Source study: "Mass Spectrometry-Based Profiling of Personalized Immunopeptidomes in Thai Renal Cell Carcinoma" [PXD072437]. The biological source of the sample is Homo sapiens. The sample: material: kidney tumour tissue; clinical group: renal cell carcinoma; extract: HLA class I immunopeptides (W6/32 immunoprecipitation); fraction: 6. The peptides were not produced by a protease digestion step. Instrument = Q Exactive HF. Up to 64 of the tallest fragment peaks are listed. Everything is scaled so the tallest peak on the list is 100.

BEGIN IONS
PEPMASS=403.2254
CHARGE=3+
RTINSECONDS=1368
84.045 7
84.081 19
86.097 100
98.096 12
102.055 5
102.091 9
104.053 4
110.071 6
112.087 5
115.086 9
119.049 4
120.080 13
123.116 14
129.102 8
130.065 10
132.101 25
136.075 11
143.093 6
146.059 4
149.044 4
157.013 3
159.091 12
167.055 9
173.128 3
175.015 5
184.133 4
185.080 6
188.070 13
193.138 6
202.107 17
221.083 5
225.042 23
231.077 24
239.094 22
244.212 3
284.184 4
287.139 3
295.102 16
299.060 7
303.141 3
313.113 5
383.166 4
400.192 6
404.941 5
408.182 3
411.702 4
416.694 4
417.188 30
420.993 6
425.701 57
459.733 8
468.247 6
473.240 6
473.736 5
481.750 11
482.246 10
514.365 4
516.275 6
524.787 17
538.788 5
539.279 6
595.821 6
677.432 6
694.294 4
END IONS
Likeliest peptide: QRDMYRILL - near certain
Mass error: +0.0 ppm
Cleavages seen: 6 of 8
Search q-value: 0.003
Protein: Nucleoprotein TPR (TPR, P12270)
Position in protein: 610-618
Order taken from the database: Q1-D3
Fragment ions: imm Q-NH3 = 84.045; imm L/I = 86.097; imm M = 104.053; imm R-NH3 = 112.087; y1 = 132.101; imm Y = 136.075; b3-NH3 = 383.166; b3 = 400.192; b6-H2O++ = 416.694; b6-NH3++ = 417.188; b6++ = 425.701; b7-H2O++ = 473.240; b7++ = 482.246; y4 = 514.365; b8++ = 538.788; y5 = 677.432; b5 = 694.294